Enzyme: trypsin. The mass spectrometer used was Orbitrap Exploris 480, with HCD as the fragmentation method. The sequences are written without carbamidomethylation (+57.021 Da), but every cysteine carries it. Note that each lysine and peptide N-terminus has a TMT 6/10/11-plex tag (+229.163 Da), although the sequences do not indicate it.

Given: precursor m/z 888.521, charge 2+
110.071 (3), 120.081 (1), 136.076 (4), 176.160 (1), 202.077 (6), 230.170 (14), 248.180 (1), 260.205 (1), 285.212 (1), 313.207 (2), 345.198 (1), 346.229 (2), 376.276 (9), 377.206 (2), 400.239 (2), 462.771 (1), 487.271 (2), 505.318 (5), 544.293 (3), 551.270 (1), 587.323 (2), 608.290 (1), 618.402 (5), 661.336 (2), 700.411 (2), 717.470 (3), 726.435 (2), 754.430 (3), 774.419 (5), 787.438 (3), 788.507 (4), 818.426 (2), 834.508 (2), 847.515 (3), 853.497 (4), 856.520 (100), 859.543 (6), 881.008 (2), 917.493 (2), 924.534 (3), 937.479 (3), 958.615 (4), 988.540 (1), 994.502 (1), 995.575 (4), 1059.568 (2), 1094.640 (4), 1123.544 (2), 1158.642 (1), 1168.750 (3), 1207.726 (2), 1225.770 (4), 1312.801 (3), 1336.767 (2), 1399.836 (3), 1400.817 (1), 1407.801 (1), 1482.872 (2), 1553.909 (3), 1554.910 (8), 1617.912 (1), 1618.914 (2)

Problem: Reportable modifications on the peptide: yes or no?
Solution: Yes. The peptide carries the following: oxidation on M1.

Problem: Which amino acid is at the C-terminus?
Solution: K, that is, lysine.

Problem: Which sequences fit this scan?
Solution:
1) M(ox)SSGPIVAAVLEK (0.99)

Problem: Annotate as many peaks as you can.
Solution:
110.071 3 n/a
120.081 1 n/a
136.076 4 n/a
176.160 1 n/a
202.077 6 n/a
230.170 14 tag ion
248.180 1 n/a
260.205 1 n/a
285.212 1 n/a
313.207 2 n/a
345.198 1 n/a
346.229 2 n/a
376.276 9 y1+
377.206 2 b1+
400.239 2 b2-CH4SO+
462.771 1 n/a
487.271 2 b3-CH4SO+
505.318 5 y2+
544.293 3 b4-CH4SO+
551.270 1 b3+
587.323 2 n/a
608.290 1 b4+
618.402 5 y3+
661.336 2 n/a
700.411 2 n/a
717.470 3 y4+
726.435 2 n/a
754.430 3 b6-CH4SO+
774.419 5 n/a
787.438 3 n/a
788.507 4 y5+
818.426 2 b6+
834.508 2 n/a
847.515 3 n/a
853.497 4 b7-CH4SO+
856.520 100 precursor-CH4SO++
859.543 6 y6+
881.008 2 n/a
917.493 2 b7+
924.534 3 b8-CH4SO+
937.479 3 n/a
958.615 4 y7+
988.540 1 b8+
994.502 1 n/a
995.575 4 b9-CH4SO+
1059.568 2 b9+
1094.640 4 b10-CH4SO+
1123.544 2 n/a
1158.642 1 b10+
1168.750 3 y9+
1207.726 2 b11-CH4SO+
1225.770 4 y10+
1312.801 3 y11+
1336.767 2 b12-CH4SO+
1399.836 3 y12+
1400.817 1 n/a
1407.801 1 n/a
1482.872 2 n/a
1553.909 3 n/a
1554.910 8 n/a
1617.912 1 n/a
1618.914 2 n/a